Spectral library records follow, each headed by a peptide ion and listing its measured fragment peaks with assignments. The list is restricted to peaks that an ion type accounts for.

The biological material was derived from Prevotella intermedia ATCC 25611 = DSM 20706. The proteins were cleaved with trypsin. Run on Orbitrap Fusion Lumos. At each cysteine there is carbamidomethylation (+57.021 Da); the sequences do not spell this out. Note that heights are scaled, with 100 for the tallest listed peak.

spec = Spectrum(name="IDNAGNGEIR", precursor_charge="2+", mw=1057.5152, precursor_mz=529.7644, ms2=[(86.097,91.2,"immonium L/I"),(87.055,9.1,"immonium N"),(88.040,5.3,"immonium D"),(158.093,12.2,"y(1)-17"),(175.120,20.2,"y(1)"),(186.088,8.9,"internal NA"),(201.125,26.3,"a(2)"),(229.120,34.4,"b(2)"),(230.079,8.6,"internal DN"),(288.205,22.7,"y(2)"),(301.116,5.1,"internal DNA"),(325.153,3.8,"b(3)-18"),(343.164,21.0,"b(3)"),(386.207,3.3,"a(4)"),(414.202,5.8,"b(4)"),(417.249,3.3,"y(3)"),(474.271,23.1,"y(4)"),(588.315,18.2,"y(5)"),(628.310,6.0,"y(6)-17"),(645.336,100.0,"y(6)"),(716.374,41.7,"y(7)"),(813.386,11.3,"y(8)-17"),(830.418,73.3,"y(8)"),(928.420,23.0,"y(9)-17"),(945.445,74.4,"y(9)")])
Certainty: 0.99

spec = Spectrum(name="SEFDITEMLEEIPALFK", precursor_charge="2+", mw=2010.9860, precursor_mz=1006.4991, ms2=[(120.080,9.2,"immonium F"),(169.097,17.6,"internal PA"),(189.087,16.2,"a(2)"),(217.081,55.3,"b(2)"),(282.180,12.1,"internal IPA"),(294.181,25.9,"y(2)"),(372.177,13.7,"internal LEE"),(429.250,20.9,"internal PALF"),(479.177,33.7,"b(4)"),(575.354,100.0,"y(5)"),(688.435,13.2,"y(6)"),(946.528,12.2,"y(8)"),(947.529,12.3,"y(8) M+1"),(1059.606,13.8,"y(9)"),(1190.641,13.1,"y(10)")])
Certainty: 0.99

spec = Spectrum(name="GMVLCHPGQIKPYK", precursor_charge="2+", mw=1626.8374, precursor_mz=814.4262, ms2=[(110.071,7.9,"immonium H"),(129.102,18.2,"y(1)-18"),(147.113,13.8,"y(1)"),(161.074,8.0,"a(2)"),(189.069,27.8,"b(2)"),(233.128,21.8,"internal PY-28"),(261.123,19.8,"internal PY"),(270.102,4.3,"internal CH-28"),(283.140,25.2,"internal PGQ"),(288.138,56.5,"b(3)"),(292.166,4.9,"y(2)-18"),(298.096,11.0,"internal CH"),(310.176,22.3,"y(2)"),(389.218,7.7,"y(3)-18"),(396.224,24.4,"internal PGQI"),(401.221,12.8,"b(4)"),(407.229,100.0,"y(3)"),(411.181,5.2,"internal LCH"),(524.319,31.2,"internal PGQIK"),(535.324,15.6,"y(4)"),(561.252,9.2,"b(5)"),(614.320,4.7,"y(10)^2+"),(614.817,5.9,"y(10)^2+ M+1"),(621.372,3.7,"internal PGQIKP"),(648.409,5.1,"y(5)"),(659.838,5.3,"b(12)^2+"),(670.316,25.1,"a(6)"),(670.860,9.1,"y(11)^2+"),(698.311,40.6,"b(6)"),(720.395,9.4,"y(12)^2+"),(805.420,4.3,"precursor-18^2+"),(805.915,9.0,"precursor-17^2+"),(833.488,14.1,"y(7)"),(930.539,89.5,"y(8)"),(980.443,18.4,"b(9)"),(1065.531,6.7,"a(10)"),(1067.598,22.1,"y(9)"),(1093.526,28.4,"b(10)"),(1221.620,47.5,"b(11)"),(1227.627,26.3,"y(10)"),(1340.712,16.3,"y(11)")])
Certainty: 0.99